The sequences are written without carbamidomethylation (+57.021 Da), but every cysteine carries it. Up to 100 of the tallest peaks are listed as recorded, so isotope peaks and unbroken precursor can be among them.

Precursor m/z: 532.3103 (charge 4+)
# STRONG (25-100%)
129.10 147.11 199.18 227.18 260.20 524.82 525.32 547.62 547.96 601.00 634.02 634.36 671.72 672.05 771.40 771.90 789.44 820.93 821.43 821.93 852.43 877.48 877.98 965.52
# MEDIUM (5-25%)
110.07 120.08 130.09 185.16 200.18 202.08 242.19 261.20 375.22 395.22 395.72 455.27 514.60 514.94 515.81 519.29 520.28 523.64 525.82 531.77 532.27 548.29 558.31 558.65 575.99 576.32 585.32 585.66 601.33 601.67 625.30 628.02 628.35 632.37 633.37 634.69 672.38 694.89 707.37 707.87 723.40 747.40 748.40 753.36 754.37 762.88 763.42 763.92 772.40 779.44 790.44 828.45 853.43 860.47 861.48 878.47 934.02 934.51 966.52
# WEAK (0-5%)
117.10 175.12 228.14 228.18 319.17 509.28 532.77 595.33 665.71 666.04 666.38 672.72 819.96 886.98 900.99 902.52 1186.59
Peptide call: ILVQARPGQDIRPIGHDIK, 99%
Modified residues: none | Theoretical neutral mass: 2125.2120 Da | Backbone bonds with an ion: 11 of 18 | Precursor neutral mass: 2125.212 Da | Stretches of unproven order: A5-R6, P7-D10, I11-R12, I14-H16
Fragment ions:
147.11: y1
260.20: y2
375.22: y3
228.14: y6+++
779.44: y7
524.82: y9++
723.40: y13++
558.31: y15+++
900.99: y16++
601.00: y16+++
634.02: y17+++
671.72: y18+++
227.18: b2
934.02: b17++
129.10: y1-H2O
130.09: y1-NH3
242.19: y2-H2O
515.81: y9-H2O++
828.45: y15-NH3++
199.18: a2
455.27: int(VQAR)
110.07: immonium H
200.18: a2 isotope
228.18: b2 isotope
261.20: y2 isotope
525.32: y9++ isotope
525.82: y9++ 2nd isotope
558.65: y15+++ isotope
601.33: y16+++ isotope
601.67: y16+++ 2nd isotope
634.36: y17+++ isotope
634.69: y17+++ 2nd isotope
672.05: y18+++ isotope
672.38: y18+++ 2nd isotope
672.72: y18+++ 3rd isotope
934.51: b17++ isotope
Likely co-fragmented peptide: SNLDITVGSR [z=2] - y1 175.12, b2 202.08, y3 319.17, y5 519.29, y6 632.37, y7 747.40

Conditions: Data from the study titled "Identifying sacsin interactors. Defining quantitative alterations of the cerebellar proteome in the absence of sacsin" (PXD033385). Species in the dataset: Homo sapiens and Mus musculus. Conditions of this sample: strain: C57BL/6; material: cerebellum; genotype: wild type; extract: whole tissue lysate (8 M urea); method: Orbitrap Exploris 480. The digest was prepared with trypsin. Acquired with HCD fragmentation.